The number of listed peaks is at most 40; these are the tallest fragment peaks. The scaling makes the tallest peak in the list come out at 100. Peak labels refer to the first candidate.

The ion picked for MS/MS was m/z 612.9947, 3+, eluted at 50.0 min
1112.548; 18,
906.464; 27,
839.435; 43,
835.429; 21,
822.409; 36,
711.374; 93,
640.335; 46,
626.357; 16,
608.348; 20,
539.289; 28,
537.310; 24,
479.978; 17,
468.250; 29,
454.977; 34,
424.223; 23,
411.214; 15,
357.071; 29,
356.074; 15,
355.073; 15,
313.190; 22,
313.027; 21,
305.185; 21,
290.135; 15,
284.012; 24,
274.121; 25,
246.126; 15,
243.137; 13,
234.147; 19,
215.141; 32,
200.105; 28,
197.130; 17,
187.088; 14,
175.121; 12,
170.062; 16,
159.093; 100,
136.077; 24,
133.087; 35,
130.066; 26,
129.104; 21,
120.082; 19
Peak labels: y_2 234.147; y_3 305.185; y_4 468.250; y_5 539.289; y_6 640.335; y_7 711.374; y_8 839.435; y_10 1112.548; b_2 243.137; b_6 626.357; y_1-18 129.104; y_8-17 822.409; y_8-18^2 411.214; b_4-18 424.223; b_5-18 537.310; b_6-18 608.348; a_2 215.141; int. AQ 200.105; int. SW-28 246.126; int. SW 274.121; int. IAQ 313.190; Imm-Y 136.077; Imm-W 159.093
Plausible peptides:
1. EIAQLAVSWQATAYASK, 0.90
Modifications: none; Calculated monoisotopic mass: 1835.9418 Da; Matched intensity: 67%

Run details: Organism(s): Homo sapiens. The sample was digested using trypsin. Precursors were fragmented using HCD.